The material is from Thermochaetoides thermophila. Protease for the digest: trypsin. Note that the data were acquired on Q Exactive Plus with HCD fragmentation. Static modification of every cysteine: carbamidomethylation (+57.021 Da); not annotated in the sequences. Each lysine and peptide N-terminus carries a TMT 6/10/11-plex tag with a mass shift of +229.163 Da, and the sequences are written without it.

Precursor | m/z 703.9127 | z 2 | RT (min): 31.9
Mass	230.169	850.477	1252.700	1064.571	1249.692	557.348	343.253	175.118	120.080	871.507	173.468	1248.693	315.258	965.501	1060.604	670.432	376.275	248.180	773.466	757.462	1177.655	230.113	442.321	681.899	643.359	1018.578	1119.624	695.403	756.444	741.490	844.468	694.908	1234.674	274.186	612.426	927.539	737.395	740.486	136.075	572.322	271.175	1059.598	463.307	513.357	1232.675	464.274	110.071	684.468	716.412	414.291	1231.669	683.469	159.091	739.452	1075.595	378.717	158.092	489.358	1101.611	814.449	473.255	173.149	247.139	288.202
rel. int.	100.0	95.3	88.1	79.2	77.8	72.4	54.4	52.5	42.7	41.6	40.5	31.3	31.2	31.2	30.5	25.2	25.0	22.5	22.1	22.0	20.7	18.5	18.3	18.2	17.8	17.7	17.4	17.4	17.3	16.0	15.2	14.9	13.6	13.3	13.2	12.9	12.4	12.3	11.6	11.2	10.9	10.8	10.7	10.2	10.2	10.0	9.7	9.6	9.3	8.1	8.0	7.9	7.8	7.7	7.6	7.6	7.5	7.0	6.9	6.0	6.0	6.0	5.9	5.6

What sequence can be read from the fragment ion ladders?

The precursor at m/z 703.9127, charge 2+, has a neutral mass of 1405.811 Da.

y ions: C-terminus first, starting mass water plus a proton (19.018):
y1 175.118: +156.100 = R
y2 288.202: +113.084 = L/I
y? 737.395: +449.193 = a stretch that the mass alone does not identify
y? 850.477: +113.082 = L/I
y? 965.501: +115.024 = D
y? 1064.571: +99.070 = V
MH+ minus the last y ion: 342.25 = L/I with the terminal +229.16

For the b series, read from the N-terminus and start from a proton (1.007):
b1 343.253: +342.246 = L/I with the terminal +229.16
b2 442.321: +99.068 = V
b3 557.348: +115.027 = D
b4 670.432: +113.084 = L/I
b5 757.462: +87.030 = S
b6 871.507: +114.045 = N
b7 1018.578: +147.071 = F
b8 1119.624: +101.046 = T
How far from the last b ion to MH+ minus water? 269.18 = maybe L/I + R; order not shown

It matches IVDLSNFTLR, which is 1405.813 Da by calculation. Note that the steps do not separate L from I.

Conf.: firm
Marked peaks:
120.08 → immonium F
158.09 → y1-NH3
175.12 → y1
230.17 → whole tag
271.18 → y2-NH3
288.20 → y2
315.26 → a1
343.25 → b1
442.32 → b2
557.35 → b3
670.43 → b4
694.91 → prec-H2O^2+
695.40 → prec-NH3^2+
737.40 → y6
739.45 → b5-H2O
757.46 → b5
850.48 → y7
871.51 → b6
965.50 → y8
1018.58 → b7
1064.57 → y9
1101.61 → b8-H2O
1119.62 → b8